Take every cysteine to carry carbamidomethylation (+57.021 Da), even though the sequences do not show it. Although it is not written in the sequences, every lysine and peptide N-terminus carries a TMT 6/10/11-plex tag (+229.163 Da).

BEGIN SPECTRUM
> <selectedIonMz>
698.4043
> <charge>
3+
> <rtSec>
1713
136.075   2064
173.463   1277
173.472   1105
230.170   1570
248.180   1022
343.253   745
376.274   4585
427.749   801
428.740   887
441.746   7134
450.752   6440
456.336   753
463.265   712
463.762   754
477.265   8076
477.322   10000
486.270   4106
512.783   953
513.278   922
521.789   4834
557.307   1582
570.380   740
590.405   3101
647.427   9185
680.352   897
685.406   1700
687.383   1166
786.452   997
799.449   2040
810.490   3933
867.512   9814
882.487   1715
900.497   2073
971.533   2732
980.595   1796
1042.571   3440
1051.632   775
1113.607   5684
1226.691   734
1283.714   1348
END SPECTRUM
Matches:
1. LINDNTAAALGYGITK (firm)
Modified residues: only the fixed ones; Molecular formula: C88[13C]8H159N21[15N]2O28; Calculated monoisotopic mass: 2092.1934 Da; Error: -1.1 ppm; Share of listed intensity explained: 62%; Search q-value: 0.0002; Protein match: Uncharacterized protein (CTHT_0029880, G0S8H3)
Labelled peaks: y1 at 376.274, y2 at 477.322, y3 at 590.405, y4 at 647.427, y5 at 810.490, y6 at 867.512, y7 at 980.595, y8 at 1051.632, b1 at 343.253, b2 at 456.336, b3 at 570.380, b4 at 685.406, b5 at 799.449, b6 at 900.497, b7 at 971.533, b8 at 1042.571, b9 at 1113.607, b10 at 1226.691, b11 at 1283.714, b6-H2O at 882.487, imm. Y at 136.075, whole tag at 230.170

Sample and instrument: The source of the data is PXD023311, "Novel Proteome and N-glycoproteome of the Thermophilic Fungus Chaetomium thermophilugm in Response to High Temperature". The biological material was derived from Thermochaetoides thermophila. The sample: strain: CGMCC 3.17990; material: mycelium; medium: CCM medium; time: 3 days growth; temperature: 30, 50 and 55 °C mixed in one TMT set; fraction: 9. Proteins were proteolysed with trypsin. The measurements used Q Exactive Plus as the mass spectrometer and HCD for fragmentation.